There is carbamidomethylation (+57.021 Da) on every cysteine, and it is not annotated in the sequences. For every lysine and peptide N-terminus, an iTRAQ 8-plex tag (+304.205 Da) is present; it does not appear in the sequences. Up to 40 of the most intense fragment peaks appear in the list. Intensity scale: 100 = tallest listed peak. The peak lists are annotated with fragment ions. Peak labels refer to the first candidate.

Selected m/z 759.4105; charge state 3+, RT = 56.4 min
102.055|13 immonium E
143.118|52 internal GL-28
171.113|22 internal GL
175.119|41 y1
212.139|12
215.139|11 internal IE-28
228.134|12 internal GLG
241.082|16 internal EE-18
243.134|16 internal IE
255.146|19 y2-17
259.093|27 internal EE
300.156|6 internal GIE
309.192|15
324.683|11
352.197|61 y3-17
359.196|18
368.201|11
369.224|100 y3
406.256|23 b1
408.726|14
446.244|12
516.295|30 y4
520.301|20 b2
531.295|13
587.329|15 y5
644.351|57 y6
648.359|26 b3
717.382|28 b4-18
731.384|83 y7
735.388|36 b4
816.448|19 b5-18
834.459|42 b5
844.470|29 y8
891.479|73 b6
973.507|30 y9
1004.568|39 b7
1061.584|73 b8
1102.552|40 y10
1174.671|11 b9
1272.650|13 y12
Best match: TNQSVGLGIEELSGAFPPR (99%)
Chemical formula: C93[13C]7H162N27[15N]O32 | Precursor mass error: -0.8 ppm | Explained intensity: 91% | Cleavages seen: 17 of 18 | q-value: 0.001

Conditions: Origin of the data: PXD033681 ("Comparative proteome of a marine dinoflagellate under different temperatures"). The sample originates from Prorocentrum donghaiense. Sample details: material: cells; medium: K medium in filtered seawater (30 psu); itraq mix: 19, 22, 25 and 28 °C, two biological replicates each. The protein sample was treated with trypsin for digestion. Recorded with HCD fragmentation (instrument: Q Exactive).